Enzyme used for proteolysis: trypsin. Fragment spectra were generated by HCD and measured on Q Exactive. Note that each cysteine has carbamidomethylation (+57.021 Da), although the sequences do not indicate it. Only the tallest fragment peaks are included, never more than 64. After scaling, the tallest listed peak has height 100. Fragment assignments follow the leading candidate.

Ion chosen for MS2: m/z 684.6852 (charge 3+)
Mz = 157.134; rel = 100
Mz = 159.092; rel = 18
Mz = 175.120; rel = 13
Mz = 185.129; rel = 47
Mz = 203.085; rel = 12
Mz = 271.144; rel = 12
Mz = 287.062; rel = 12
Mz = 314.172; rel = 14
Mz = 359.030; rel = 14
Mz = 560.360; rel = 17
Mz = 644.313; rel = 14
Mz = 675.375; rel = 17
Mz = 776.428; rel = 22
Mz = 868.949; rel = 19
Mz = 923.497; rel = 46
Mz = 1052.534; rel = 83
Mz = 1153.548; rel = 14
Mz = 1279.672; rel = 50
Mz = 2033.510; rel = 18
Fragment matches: 157.134 = a2, 1052.534 = y9, 1279.672 = y11, 185.129 = b2, 923.497 = y8, 776.428 = y7, 868.949 = y16²⁺, 560.360 = y5, 675.375 = y6, 175.120 = y1, 203.085 = int. MA
Plausible peptides: {"ALMATEGVNIEFTDSGIKR": "secure"}
Theoretical neutral mass: 2051.0357 Da | Precursor mass error: -1.0 ppm | Intensity explained: 79% | Bond coverage: 9 of 18 | Observed mass: 2051.034 Da